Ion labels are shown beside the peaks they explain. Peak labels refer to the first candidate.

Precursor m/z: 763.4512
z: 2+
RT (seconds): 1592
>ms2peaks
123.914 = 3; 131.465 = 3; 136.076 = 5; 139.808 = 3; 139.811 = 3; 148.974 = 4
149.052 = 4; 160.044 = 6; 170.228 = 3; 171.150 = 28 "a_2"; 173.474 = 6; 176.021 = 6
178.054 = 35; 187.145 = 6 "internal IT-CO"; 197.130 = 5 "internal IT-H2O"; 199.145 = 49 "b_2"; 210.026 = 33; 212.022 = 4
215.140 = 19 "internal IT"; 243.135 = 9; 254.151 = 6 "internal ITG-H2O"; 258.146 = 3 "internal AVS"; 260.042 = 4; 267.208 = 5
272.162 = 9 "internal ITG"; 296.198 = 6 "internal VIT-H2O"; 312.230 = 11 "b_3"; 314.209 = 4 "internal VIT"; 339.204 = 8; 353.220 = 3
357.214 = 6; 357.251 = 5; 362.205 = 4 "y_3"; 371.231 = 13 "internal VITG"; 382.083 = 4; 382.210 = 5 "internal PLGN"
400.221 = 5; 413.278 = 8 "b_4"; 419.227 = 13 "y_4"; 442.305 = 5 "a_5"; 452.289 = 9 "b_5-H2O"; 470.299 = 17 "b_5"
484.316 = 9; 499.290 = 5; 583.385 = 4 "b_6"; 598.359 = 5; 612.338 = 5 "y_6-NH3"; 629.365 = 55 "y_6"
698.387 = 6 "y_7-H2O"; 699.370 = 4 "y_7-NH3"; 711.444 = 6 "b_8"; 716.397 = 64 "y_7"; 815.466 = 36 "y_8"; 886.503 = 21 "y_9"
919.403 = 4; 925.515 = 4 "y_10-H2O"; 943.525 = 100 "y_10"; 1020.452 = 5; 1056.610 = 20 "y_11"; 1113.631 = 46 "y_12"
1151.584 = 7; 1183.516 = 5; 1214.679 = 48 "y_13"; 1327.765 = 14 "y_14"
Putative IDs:
- VVITGLGAVSPLGNTK (secure, 99%)
Error: +0.2 ppm
Cleavages seen: 11 of 15
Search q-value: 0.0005
Measured neutral mass: 1524.888 Da
Order taken from the database: P11-L12, N14-K16

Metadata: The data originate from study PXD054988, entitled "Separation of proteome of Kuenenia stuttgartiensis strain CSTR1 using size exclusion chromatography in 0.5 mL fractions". Sample source (organism): Candidatus Kuenenia stuttgartensis. Sample details: run type: fraction series; strain: CSTR1; material: cell extract; extract: size exclusion fraction F17 (0.5 mL); fraction: F17. The proteins underwent trypsin digestion. MS instrument: Orbitrap Fusion | fragmentation: HCD.